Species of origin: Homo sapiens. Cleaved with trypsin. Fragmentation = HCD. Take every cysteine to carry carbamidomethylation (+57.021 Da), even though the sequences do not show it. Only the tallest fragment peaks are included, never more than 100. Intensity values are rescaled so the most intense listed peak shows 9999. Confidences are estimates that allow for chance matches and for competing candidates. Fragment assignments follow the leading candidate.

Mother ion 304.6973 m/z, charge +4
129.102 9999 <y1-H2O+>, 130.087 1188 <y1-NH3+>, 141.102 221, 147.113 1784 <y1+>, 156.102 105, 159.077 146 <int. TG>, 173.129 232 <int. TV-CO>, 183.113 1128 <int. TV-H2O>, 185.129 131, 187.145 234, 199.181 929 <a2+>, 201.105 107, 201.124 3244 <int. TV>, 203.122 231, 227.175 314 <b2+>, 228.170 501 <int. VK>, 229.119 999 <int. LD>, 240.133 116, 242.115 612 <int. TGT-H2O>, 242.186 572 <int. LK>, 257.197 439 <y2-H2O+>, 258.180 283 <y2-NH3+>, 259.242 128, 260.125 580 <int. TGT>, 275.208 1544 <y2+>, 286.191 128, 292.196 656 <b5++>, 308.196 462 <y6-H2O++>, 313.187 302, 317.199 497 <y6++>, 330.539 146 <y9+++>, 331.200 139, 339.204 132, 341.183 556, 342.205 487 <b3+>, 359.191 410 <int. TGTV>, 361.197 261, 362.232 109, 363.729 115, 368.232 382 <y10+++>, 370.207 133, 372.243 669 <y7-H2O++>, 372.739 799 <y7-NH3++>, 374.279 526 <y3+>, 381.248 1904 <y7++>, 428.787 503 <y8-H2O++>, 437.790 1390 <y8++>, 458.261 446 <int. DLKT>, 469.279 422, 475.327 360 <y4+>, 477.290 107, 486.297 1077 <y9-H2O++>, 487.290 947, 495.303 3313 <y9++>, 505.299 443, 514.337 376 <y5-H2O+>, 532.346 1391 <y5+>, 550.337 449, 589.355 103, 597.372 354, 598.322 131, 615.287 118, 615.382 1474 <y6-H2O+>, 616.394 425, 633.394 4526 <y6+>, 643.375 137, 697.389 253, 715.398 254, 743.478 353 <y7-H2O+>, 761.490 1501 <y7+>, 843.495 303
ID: ILDLKTGTVKK (near certain)
Calculated mass: 1214.7598 Da
Error: +0.2 ppm
Matched intensity: 86%
Backbone bonds with an ion: 10 of 10
Order taken from the database: none